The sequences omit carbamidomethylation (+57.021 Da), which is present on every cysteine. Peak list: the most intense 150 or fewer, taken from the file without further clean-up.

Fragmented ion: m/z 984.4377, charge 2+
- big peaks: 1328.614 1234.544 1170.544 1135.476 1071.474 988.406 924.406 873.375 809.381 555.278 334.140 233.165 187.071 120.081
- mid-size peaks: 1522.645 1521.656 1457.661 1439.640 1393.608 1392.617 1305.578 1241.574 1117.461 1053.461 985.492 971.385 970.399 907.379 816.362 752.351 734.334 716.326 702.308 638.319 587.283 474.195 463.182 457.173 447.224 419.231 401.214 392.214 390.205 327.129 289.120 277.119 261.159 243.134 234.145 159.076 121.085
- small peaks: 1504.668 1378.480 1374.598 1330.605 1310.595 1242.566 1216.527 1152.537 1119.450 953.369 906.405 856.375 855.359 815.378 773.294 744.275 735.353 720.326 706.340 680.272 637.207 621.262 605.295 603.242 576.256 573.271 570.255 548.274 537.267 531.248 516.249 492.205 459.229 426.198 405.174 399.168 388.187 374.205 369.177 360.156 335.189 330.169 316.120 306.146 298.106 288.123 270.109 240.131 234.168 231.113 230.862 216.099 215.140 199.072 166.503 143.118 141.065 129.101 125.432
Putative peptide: SSVSSVDQEDTVNTENEK
Probability: 60%
Not ruled out: none of these, probability 40%
Fragment annotation:
b11 1135.476
b12 1234.544
y12-H2O^2 702.308
y3 390.205
b11-H2O 1117.461
y7-NH3 816.362
y6 734.334
y6-H2O 716.326
y7-H2O 815.378
b12-H2O 1216.527
y1-H2O 129.101

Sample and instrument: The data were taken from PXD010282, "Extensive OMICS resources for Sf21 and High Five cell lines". The study's record names Spodoptera frugiperda and Trichoplusia ni. Proteins were proteolysed with trypsin. The software merged each recognised isotope cluster into one peak at charge 1.